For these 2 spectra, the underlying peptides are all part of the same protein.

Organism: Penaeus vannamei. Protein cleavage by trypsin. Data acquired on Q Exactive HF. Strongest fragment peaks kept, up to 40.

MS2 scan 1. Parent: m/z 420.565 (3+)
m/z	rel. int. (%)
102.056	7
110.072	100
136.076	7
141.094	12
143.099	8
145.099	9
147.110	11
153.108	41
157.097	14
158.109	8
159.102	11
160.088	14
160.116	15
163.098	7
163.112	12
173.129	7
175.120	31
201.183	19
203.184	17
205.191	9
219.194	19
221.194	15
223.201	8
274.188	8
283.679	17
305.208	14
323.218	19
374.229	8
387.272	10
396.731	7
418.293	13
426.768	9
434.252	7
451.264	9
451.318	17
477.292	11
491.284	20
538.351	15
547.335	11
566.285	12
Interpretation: (itraq8)-EGMNHIVR (99%)
Peak identities: {"102.056": "imm(E)", "110.072": "imm(H)", "175.120": "y1", "274.188": "y2", "387.272": "y3", "434.252": "b1"}

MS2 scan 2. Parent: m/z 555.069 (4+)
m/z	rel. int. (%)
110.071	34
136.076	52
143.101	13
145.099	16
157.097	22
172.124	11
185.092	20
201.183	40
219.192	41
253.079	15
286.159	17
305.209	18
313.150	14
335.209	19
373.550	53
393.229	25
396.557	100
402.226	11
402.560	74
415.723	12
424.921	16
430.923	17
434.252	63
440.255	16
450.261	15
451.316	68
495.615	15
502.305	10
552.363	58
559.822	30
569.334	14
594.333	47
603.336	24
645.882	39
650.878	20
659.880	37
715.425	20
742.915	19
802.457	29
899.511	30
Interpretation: (itraq8)-EHK(itraq8)DSLPSYTK(itraq8) (99%)
Peak identities: {"110.071": "imm(H)", "136.076": "imm(Y)", "157.097": "int(PS-28)", "185.092": "int(PS)", "286.159": "b2(2+)", "305.209": "tag ion", "335.209": "b3(3+)", "373.550": "b4(3+)", "402.560": "b5(3+)", "434.252": "b1", "440.255": "b6(3+)", "450.261": "y5(2+)", "451.316": "y1", "502.305": "b3(2+)", "552.363": "y2", "559.822": "b4(2+)", "594.333": "b5-18(2+)", "603.336": "b5(2+)", "650.878": "b6-18(2+)", "659.880": "b6(2+)", "715.425": "y3", "742.915": "b8-18(2+)", "802.457": "y4", "899.511": "y5"}

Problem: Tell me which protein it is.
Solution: Hemocyanin (C7M84_018725, A0A3R7P7W3).

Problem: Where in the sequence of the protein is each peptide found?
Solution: EHKDSLPSYTK (407-417), EGMNHIVR (528-535).

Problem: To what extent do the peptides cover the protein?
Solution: Of the 669 residues in the protein, the peptides cover 19, or 3%.